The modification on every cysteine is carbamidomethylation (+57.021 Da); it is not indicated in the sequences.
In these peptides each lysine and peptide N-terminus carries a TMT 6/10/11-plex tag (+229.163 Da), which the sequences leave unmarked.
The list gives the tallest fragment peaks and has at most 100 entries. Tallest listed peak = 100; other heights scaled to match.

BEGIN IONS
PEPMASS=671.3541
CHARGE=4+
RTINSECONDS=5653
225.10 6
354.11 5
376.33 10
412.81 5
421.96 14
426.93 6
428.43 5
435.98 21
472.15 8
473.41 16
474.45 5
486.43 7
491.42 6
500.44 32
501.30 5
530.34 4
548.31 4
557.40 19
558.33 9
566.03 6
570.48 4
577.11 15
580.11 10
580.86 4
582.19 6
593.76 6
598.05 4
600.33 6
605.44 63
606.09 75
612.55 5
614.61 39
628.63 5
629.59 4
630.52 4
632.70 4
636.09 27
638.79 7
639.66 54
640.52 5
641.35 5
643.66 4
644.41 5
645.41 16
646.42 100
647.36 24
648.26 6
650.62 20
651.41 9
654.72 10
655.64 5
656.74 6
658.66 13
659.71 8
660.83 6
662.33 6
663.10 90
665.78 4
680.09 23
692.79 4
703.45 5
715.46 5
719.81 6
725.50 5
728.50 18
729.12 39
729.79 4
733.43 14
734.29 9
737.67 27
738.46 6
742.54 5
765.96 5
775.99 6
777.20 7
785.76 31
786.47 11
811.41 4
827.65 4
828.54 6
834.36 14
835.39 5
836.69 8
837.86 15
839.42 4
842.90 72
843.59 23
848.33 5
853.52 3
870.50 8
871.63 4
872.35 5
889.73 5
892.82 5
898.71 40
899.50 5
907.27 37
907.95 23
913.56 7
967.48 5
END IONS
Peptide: ETADSHENNMDGPISLIRPK
Match confidence: 0.99
Competing matches: none
Modified residues: only the fixed ones
Intensity explained: 48%
Cleavages seen: 11 of 19
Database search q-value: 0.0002
Protein: Zinc finger protein Helios (IKZF2, Q9UKS7)
Position in protein: 371-390
Species: Homo sapiens
Observed mass: 2681.387 Da
Stretches of unproven order: E1-D4, D11-G12, P13-L16, I17-R18
Explained peaks: y1 = 376.33, b6^2+ = 435.98, y2 = 473.41, y2 iso1 = 474.45, b7^2+ = 500.44, b8^2+ = 557.40, y8^2+ = 577.11, y9^2+ or y14^3+ = 605.44, b9^2+ = 614.61, b4 = 646.42, b4 iso1 = 647.36, y10^2+ = 663.10, b10^2+ or y16^3+ = 680.09, y11^2+ or b11-18^2+ = 728.50, b5 = 733.43, b11^2+ or b18^3+ = 737.67, y4 = 742.54, y12^2+ = 785.76, y13^2+ = 842.90, b6 = 870.50, b6 iso1 = 871.63, y14^2+ = 907.27

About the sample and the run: The sample derives from Homo sapiens. The peptides come from proteins digested with trypsin. Recorded with CID fragmentation (instrument: Orbitrap Fusion Lumos). MS2 resolution: low (0.5 m/z tolerance).